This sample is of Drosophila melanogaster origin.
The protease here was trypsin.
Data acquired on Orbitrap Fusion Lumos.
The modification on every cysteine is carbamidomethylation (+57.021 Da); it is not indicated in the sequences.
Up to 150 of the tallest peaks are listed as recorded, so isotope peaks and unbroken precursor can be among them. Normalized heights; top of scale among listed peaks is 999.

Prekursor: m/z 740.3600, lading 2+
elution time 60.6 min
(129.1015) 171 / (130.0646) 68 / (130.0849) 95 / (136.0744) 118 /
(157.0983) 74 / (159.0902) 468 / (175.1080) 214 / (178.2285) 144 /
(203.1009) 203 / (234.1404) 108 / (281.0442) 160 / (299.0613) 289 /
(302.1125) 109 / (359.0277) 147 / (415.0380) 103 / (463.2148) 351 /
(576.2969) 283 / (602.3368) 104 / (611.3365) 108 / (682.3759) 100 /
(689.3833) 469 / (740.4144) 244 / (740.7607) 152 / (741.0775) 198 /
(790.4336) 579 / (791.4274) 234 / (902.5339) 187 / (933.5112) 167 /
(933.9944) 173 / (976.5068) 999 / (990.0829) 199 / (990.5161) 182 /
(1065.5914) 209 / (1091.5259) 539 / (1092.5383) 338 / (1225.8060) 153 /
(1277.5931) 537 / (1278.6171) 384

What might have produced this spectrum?
TTWDWTLINDSK - 0.99

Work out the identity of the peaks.
- 129.10: y(1)-H2O
- 130.08: y(1)-NH3
- 159.09: immonium W
- 175.11: a(2)
- 203.10: b(2)
- 234.14: y(2)
- 302.11: int(WD)
- 463.21: y(4)
- 576.30: y(5)
- 689.38: y(6)
- 790.43: y(7)
- 976.51: y(8)
- 1091.53: y(9)
- 1092.54: y(9) iso1
- 1277.59: y(10)

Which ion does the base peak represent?
m/z: 976.5068 | Ion: y(8) | Description: the last 8 residues (WTLINDSK), charge 1+

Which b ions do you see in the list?
b2.